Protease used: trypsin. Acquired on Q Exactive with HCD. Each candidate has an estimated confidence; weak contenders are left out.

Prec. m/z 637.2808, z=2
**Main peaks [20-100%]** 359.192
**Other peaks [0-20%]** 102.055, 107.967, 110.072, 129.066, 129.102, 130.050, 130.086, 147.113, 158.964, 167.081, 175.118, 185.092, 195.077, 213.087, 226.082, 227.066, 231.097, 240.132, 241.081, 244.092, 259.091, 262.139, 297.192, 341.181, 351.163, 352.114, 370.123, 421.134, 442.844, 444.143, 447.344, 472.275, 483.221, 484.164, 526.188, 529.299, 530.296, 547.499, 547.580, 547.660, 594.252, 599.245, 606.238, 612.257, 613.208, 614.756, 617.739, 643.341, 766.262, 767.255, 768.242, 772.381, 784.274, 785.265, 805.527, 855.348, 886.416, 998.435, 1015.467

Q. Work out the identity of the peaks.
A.
y(1) +K 147.113
y(2) +D 262.139
y(3) +P 359.192
y(4) +I 472.275
y(5) +G 529.299
y(6) +N 643.341
y(7) +E 772.381
y(8) +N 886.416
y(9) +E 1015.467
b(2) +EE 259.091
y(1)-H2O 129.102
y(1)-NH3 130.086
y(3)-H2O 341.181
y(9)-NH3 998.435
b(2)-H2O 241.081
b(3)-H2O 370.123
b(4)-H2O 484.164
b(5)-H2O 613.208
b(7)-H2O 784.274
a(1) 102.055
a(2) 231.097
internal-PD-CO 185.092
internal-PD 213.087
internal-EN-H2O 226.082
internal-EN 244.092

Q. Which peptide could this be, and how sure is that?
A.
1. EEENENGIPDK, 99%

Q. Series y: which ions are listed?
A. y1, y2, y3, y4, y5, y6, y7, y8 and y9.

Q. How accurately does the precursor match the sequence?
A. Calculation gives m/z 637.2808, hence an error of 0.0 ppm.

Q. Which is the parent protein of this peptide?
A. DEK domain-containing chromatin-associated protein 3 (DEK3, Q9SUA1), residues 546 to 556 (not unique: other genes encoding it, 9).

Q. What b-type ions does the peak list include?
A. b2.